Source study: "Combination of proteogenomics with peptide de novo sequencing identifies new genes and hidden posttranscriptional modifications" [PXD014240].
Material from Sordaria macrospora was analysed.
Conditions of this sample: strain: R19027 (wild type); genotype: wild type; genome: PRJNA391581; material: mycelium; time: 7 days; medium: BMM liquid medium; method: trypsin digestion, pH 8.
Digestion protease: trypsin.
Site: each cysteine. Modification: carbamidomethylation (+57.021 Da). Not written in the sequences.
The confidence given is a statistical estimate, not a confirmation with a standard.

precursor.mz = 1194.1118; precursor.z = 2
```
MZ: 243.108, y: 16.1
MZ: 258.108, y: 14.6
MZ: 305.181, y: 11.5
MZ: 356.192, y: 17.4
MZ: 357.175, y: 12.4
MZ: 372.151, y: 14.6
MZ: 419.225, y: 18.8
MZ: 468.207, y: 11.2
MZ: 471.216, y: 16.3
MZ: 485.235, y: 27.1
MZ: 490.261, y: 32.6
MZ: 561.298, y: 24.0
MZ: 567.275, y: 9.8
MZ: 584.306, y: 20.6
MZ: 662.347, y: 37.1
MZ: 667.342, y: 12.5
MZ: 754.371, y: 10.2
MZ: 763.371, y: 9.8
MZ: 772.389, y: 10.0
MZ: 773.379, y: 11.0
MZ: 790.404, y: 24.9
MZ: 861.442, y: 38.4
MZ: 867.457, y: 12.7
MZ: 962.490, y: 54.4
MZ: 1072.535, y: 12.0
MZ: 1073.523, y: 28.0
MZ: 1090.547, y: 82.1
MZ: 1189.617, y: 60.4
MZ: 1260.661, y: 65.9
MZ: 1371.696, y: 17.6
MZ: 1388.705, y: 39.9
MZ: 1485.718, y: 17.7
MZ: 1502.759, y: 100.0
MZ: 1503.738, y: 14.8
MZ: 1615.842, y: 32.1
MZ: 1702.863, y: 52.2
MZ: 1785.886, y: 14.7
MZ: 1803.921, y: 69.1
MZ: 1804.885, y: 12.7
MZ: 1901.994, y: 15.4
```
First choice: LNQEVTSLNQAVQTAQTAANSAK [almost certain]
Explained intensity: 94%
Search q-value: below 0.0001
Source protein: Nucleoprotein TPR/MLP1 domain-containing protein (SMACR_00642, A0A8S8ZY40)
Position in protein: 157-179
Marked peaks:
```
MZ: 243.108, y: 16.1, annotation: internal NQ
MZ: 258.108, y: 14.6, annotation: internal QE
MZ: 305.181, y: 11.5, annotation: y3
MZ: 356.192, y: 17.4, annotation: b3
MZ: 357.175, y: 12.4, annotation: internal QEV
MZ: 372.151, y: 14.6, annotation: internal NQE
MZ: 419.225, y: 18.8, annotation: y4
MZ: 468.207, y: 11.2, annotation: b4-NH3
MZ: 471.216, y: 16.3, annotation: internal NQEV
MZ: 485.235, y: 27.1, annotation: b4
MZ: 490.261, y: 32.6, annotation: y5
MZ: 561.298, y: 24.0, annotation: y6
MZ: 567.275, y: 9.8, annotation: b5-NH3
MZ: 584.306, y: 20.6, annotation: b5
MZ: 662.347, y: 37.1, annotation: y7
MZ: 667.342, y: 12.5, annotation: b6-H2O
MZ: 754.371, y: 10.2, annotation: b7-H2O
MZ: 763.371, y: 9.8, annotation: ?
MZ: 772.389, y: 10.0, annotation: b7
MZ: 773.379, y: 11.0, annotation: y8-NH3
MZ: 790.404, y: 24.9, annotation: y8
MZ: 861.442, y: 38.4, annotation: y9
MZ: 867.457, y: 12.7, annotation: b8-H2O
MZ: 962.490, y: 54.4, annotation: y10
MZ: 1072.535, y: 12.0, annotation: y11-H2O
MZ: 1073.523, y: 28.0, annotation: y11-NH3
MZ: 1090.547, y: 82.1, annotation: y11
MZ: 1189.617, y: 60.4, annotation: y12
MZ: 1260.661, y: 65.9, annotation: y13
MZ: 1371.696, y: 17.6, annotation: y14-NH3
MZ: 1388.705, y: 39.9, annotation: y14
MZ: 1485.718, y: 17.7, annotation: y15-NH3
MZ: 1502.759, y: 100.0, annotation: y15
MZ: 1503.738, y: 14.8, annotation: ?
MZ: 1615.842, y: 32.1, annotation: y16
MZ: 1702.863, y: 52.2, annotation: y17
MZ: 1785.886, y: 14.7, annotation: ?
MZ: 1803.921, y: 69.1, annotation: y18
MZ: 1804.885, y: 12.7, annotation: ?
MZ: 1901.994, y: 15.4, annotation: ?
```